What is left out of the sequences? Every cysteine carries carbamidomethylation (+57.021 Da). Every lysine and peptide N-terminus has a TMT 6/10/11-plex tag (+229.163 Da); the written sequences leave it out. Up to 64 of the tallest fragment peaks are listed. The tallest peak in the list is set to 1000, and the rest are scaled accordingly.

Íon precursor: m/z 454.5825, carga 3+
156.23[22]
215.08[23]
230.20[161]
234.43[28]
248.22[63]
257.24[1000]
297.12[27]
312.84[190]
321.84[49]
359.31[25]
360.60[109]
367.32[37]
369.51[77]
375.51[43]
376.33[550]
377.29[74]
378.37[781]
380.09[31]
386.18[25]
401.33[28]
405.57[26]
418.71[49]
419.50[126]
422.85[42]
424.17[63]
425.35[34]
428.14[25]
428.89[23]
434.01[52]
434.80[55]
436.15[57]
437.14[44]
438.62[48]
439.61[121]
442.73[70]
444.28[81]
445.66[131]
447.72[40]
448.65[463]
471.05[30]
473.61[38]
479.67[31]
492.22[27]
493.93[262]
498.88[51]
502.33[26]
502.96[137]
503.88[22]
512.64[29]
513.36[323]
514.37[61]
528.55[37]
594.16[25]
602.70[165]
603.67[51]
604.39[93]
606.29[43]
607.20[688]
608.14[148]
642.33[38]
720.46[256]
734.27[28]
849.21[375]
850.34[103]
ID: MMDLEHK
Chance of being right: 95%
Not ruled out: n/a
Formula: C53[13C]8H102N12[15N]2O16S2
Calculated monoisotopic mass: 1360.7249 Da
Share of listed intensity explained: 66%
Bond coverage: 5 of 6
Precursor neutral mass: 1360.726 Da
Order taken from the database: M1-M2
Marked peaks:
- 376.33: y1+
- 513.36: y2+
- 257.24: y2++
- 642.33: y3+
- 378.37: y4++
- 492.22: b2+
- 607.20: b3+
- 720.46: b4+
- 360.60: b4++
- 849.21: b5+
- 493.93: b6++
- 448.65: precursor-H2O+++
- 377.29: y1+ isotope
- 514.37: y2+ isotope
- 608.14: b3+ isotope
- 850.34: b5+ isotope

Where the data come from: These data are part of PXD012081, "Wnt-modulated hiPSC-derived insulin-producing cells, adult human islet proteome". The analysed material came from Homo sapiens. Sample conditions: run type: fraction series; material: hiPSC-derived pancreatic endocrine cells and adult pancreatic islets (mixed in TMT pool); extract: basic pH reversed-phase peptide fraction. Proteins were proteolysed with trypsin. Data were collected with CID fragmentation on Orbitrap Fusion. Fragments were measured at unit resolution, so match them within 0.5 m/z.